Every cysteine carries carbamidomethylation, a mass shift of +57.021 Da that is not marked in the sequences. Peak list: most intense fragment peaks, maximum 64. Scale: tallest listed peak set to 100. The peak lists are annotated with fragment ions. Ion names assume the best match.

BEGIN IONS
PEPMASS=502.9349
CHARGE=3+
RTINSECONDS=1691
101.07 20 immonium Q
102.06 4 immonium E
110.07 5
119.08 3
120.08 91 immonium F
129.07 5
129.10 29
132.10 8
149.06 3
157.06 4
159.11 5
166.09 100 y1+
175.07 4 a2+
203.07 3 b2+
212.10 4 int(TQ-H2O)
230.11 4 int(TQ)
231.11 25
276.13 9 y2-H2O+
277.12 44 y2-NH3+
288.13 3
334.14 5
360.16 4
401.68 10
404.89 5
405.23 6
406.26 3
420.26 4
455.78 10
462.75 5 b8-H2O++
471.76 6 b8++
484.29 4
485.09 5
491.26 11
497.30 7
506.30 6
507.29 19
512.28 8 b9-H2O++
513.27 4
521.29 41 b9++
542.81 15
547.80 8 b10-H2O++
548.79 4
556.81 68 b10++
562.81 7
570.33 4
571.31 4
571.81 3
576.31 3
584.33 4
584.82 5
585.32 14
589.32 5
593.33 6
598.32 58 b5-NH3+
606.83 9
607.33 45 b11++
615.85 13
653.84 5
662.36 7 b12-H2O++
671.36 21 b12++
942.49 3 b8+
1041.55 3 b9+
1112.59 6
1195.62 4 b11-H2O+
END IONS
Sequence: SDKKRPETVATQF (0.99)
Monoisotopic mass: 1505.7838 Da; Matched intensity: 65%; Backbone bonds with an ion: 6 of 12; Protein: Unconventional myosin-Ic (MYO1C, O00159); Position in protein: 592-604; Protein's organism: Homo sapiens; Observed mass: 1505.783 Da

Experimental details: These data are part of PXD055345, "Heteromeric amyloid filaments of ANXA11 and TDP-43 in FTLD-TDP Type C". The specimen is from Homo sapiens. Sample conditions: material: prefrontal cortex, sarkosyl-insoluble filament extract; clinical group: FTLD-TDP type C; extract: sarkosyl-insoluble, chymotrypsin digest; fraction: 1. enzyme=chymotrypsin. MS instrument: Q Exactive Plus | fragmentation: HCD.